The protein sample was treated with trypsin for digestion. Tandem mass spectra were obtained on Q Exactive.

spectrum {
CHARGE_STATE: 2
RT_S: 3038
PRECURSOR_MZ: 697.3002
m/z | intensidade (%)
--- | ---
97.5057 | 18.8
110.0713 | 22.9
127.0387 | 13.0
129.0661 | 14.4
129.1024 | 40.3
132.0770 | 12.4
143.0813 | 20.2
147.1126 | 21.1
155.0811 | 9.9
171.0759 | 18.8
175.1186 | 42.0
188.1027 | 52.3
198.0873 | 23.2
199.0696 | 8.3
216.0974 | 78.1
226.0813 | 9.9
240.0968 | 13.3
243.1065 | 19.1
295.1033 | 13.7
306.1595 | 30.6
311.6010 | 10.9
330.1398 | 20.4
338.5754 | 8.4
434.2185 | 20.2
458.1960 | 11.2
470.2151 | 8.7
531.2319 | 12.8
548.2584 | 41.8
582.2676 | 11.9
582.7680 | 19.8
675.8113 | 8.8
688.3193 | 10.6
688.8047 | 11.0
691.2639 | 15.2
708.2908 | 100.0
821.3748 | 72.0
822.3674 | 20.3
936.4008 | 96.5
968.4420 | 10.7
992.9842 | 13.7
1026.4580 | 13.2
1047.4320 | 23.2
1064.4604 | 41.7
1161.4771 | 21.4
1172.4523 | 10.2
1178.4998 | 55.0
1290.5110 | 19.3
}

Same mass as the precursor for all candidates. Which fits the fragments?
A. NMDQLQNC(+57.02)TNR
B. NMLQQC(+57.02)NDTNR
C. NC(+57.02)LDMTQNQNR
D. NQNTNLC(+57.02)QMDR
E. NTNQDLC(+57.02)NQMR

E: NTNQDLC(+57.02)NQMR.

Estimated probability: 99%
Matched peaks: 708.2908 [y5], 936.4008 [y7], 216.0974 [b2], 821.3748 [y6], 1178.4998 [y9], 188.1027 [a2], 175.1186 [y1], 548.2584 [y4], 1064.4604 [y8], 306.1595 [y2], 198.0873 [b2-H2O], 1047.4320 [y8-NH3], 1161.4771 [y9-NH3], 330.1398 [b3], 434.2185 [y3], 243.1065 [NQ internal], 691.2639 [y5-NH3], 531.2319 [y4-NH3], 458.1960 [b4], 199.0696 [b2-NH3]